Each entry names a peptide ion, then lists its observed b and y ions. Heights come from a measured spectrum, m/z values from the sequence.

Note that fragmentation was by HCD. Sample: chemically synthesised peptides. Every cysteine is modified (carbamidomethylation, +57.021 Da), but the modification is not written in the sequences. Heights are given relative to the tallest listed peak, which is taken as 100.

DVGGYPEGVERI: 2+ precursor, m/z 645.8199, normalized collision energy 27
(215.103) 13 "b2", (272.124) 5 "b3", (288.203) 2 "y2", (329.146) 22 "b4", (400.219) 37 "y7++", (417.246) 5 "y3", (481.751) 7 "y8++", (492.209) 16 "b5"
(538.772) 3 "y10++", (573.336) 8 "y5", (702.378) 3 "y6", (799.431) 100 "y7", (962.494) 5 "y8", (1019.516) 4 "y9", (1076.537) 23 "y10"

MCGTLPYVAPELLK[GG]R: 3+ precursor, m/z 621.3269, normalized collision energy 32
(175.119) 13 "y1", (292.078) 5 "b2", (417.257) 8 "y2", (435.264) 44 "y6++", (470.782) 3 "y7++", (530.341) 12 "y3", (563.232) 15 "b5", (643.425) 24 "y4"
(660.284) 11 "b6", (772.468) 21 "y5", (823.348) 32 "b7", (844.431) 3 "b14++", (869.520) 100 "y6", (940.557) 34 "y7", (1039.626) 6 "y8", (1202.689) 4 "y9"
(1299.742) 4 "y10"

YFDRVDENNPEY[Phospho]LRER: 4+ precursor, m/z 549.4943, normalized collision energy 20
(175.119) 1 "y1", (311.139) 15 "b2", (348.162) 19 "y7+++", (386.176) 2 "y8+++", (398.685) 6 "b6++", (463.206) 5 "b7++", (473.213) 2 "y6++", (520.228) 6 "b8++"
(521.740) 90 "y7++", (577.249) 19 "b9++", (578.761) 18 "y8++", (590.604) 1 "y13+++", (628.946) 100 "y14+++", (635.782) 10 "y9++", (677.969) 66 "y15+++", (700.304) 6 "y10++"
(757.817) 4 "y11++", (796.362) 1 "b6", (925.405) 4 "b7", (1039.448) 5 "b8", (1153.491) 4 "b9"

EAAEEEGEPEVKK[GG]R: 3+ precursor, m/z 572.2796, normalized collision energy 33
(175.119) 4 "y1", (201.087) 41 "b2", (272.124) 5 "b3", (322.714) 4 "y4++", (387.235) 1 "y5++", (401.167) 1 "b4", (417.257) 9 "y2", (435.761) 100 "y6++"
(500.283) 2 "y7++", (528.793) 38 "y8++", (545.352) 18 "y3", (593.315) 40 "y9++", (644.420) 17 "y4", (657.836) 41 "y10++", (722.357) 19 "y11++", (757.876) 21 "y12++"
(773.463) 6 "y5", (793.394) 3 "y13++", (870.516) 67 "y6", (999.558) 2 "y7", (1056.580) 7 "y8", (1185.622) 2 "y9"